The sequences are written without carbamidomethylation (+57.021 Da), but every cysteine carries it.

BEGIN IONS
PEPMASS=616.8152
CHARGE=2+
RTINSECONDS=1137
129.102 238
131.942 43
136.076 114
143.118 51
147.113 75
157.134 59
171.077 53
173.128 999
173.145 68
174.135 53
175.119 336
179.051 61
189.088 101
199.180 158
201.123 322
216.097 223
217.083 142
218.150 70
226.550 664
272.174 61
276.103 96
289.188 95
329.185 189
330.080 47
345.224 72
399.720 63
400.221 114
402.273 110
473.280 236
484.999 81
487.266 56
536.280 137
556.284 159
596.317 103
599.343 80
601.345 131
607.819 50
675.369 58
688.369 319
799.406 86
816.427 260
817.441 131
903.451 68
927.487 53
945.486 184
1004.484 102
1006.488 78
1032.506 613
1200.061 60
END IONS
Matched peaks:
175.12: y1 +R
345.22: y3 +GL
473.28: y5 +GA
601.35: y6 +Q
688.37: y7 +S
816.43: y8 +Q
945.49: y9 +E
1032.51: y10 +S
201.12: b2 +SI
799.41: y8-NH3
399.72: y8-H2O++
173.13: a2
607.82: p-H2O++
189.09: int(SE-CO)
216.10: int(QS)
217.08: int(SE)
Proposed peptide: SISEQSQGAGLR
Conf.: 0.99
Alternative assignments: none
Intensity explained: 54%; Bond coverage: 8 of 11; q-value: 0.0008

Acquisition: Sample conditions: material: tomb wall material. Proteolysis: trypsin. Run on Orbitrap Exploris 480.